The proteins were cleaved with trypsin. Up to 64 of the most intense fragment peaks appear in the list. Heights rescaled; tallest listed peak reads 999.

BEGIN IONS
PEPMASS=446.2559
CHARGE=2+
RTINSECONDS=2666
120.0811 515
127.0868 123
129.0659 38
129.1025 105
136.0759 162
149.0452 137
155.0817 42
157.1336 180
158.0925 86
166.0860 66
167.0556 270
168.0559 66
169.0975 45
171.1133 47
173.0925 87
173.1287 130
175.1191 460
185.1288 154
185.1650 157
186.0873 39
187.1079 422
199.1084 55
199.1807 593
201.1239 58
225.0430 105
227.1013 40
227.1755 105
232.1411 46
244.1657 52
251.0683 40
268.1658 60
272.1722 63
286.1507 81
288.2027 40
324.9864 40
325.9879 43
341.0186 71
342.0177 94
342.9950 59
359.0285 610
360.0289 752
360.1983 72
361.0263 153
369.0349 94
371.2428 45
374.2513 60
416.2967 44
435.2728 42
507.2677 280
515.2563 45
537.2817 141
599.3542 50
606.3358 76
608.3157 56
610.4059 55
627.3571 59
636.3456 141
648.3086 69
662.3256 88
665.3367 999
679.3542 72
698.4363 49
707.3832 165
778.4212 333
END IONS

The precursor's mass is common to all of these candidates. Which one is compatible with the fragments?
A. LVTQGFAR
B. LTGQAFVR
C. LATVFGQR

Answer: C (LATVFGQR).

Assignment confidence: 99%
Annotation:
| m/z | ion |
|---|---|
| 175.1191 | y1 |
| 360.1983 | y3 |
| 507.2677 | y4 |
| 606.3358 | y5 |
| 707.3832 | y6 |
| 778.4212 | y7 |
| 185.1288 | b2 |
| 158.0925 | y1-NH3 |
| 286.1507 | y2-NH3 |
| 268.1658 | b3-H2O |
| 157.1336 | a2 |
| 120.0811 | imm. F |